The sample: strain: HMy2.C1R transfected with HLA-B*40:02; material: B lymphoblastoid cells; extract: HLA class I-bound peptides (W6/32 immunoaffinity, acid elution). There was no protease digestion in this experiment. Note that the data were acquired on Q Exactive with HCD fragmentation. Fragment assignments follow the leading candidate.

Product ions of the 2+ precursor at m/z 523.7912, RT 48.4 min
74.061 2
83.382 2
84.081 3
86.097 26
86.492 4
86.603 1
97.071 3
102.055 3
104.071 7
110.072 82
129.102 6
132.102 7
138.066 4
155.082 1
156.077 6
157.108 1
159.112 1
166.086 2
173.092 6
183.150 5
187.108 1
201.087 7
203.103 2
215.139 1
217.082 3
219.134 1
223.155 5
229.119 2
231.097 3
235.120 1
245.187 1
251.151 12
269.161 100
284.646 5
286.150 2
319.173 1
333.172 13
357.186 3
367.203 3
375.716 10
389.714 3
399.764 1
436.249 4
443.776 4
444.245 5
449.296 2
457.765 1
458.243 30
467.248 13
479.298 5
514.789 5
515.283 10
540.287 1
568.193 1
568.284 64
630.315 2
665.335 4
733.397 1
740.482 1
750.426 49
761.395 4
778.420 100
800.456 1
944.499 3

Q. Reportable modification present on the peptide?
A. No, nothing to report.

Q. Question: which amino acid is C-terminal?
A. Leucine or isoleucine [L/I].

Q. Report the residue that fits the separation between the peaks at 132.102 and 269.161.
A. For a gap of 137.059, the match is histidine (H), with residue mass 137.059.

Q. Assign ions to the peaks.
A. 86.097 (L/I immonium), 102.055 (E immonium), 110.072 (H immonium), 132.102 (y1), 173.092 (internal EA-CO), 201.087 (internal EA), 251.151 (y2-H2O), 269.161 (y2), 284.646 (b5++), 286.150 (b2), 333.172 (b6++), 357.186 (b3), 389.714 (b7++), 458.243 (b8++), 479.298 (y4), 514.789 (parent-H2O++), 515.283 (parent-NH3++), 540.287 (a5), 568.284 (b5), 665.335 (b6), 750.426 (a7), 761.395 (b7-NH3), 778.420 (b7)

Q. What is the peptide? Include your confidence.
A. REAPNPIHL
Match probability: 99%

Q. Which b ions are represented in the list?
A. b2, b3, b5, b6, b7 and b8.